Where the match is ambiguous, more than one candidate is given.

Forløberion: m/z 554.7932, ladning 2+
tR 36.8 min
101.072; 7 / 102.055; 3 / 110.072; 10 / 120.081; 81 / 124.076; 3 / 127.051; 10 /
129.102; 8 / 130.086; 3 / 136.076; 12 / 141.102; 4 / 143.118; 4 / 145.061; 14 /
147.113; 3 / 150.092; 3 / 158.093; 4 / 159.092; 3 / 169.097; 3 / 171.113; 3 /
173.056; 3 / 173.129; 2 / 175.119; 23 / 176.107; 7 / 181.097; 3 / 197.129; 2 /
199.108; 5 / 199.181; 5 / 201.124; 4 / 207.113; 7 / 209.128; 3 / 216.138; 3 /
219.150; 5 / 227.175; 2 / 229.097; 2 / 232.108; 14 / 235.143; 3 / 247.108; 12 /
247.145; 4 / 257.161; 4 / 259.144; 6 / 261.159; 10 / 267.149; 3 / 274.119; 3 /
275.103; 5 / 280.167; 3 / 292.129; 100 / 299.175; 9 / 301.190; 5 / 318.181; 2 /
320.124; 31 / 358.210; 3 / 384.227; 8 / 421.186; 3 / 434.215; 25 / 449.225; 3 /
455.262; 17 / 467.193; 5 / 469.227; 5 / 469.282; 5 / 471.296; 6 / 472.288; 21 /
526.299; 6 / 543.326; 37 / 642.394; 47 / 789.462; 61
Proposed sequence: (cam)-DFFVAPTVR (85%); or D(cam)FFVAPTVR (5%)
Calculated monoisotopic mass: 1107.5713 Da
Precursor mass error: +0.5 ppm
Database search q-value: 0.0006
Order not fixed by the main ion series: P6-V8
Explained peaks under the best match:
175.119 → y1
472.288 → y4
543.326 → y5
642.394 → y6
789.462 → y7
173.056 → b1
320.124 → b2
467.193 → b3
158.093 → y1-NH3
257.161 → y2-NH3
358.210 → y3-NH3
455.262 → y4-NH3
526.299 → y5-NH3
145.061 → a1
292.129 → a2
141.102 → AP-CO internal
143.118 → VA-CO internal
169.097 → AP internal
171.113 → VA internal
173.129 → TV-CO internal
181.097 → PT-H2O internal
199.108 → PT internal
201.124 → TV internal
219.150 → FV-CO internal
247.145 → FV internal
318.181 → FVA internal
120.081 → imm F

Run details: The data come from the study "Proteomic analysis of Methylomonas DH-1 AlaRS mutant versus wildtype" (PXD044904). Source species: Methylomonas sp. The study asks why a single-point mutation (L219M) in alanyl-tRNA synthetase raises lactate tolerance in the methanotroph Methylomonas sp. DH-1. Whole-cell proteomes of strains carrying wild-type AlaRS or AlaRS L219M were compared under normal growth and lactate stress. Experimental condition: strain: DH-1; material: cells; medium: nitrate mineral salts medium with 20% methane. The peptides come from proteins digested with trypsin. Instrument and fragmentation method: Q Exactive Plus, HCD.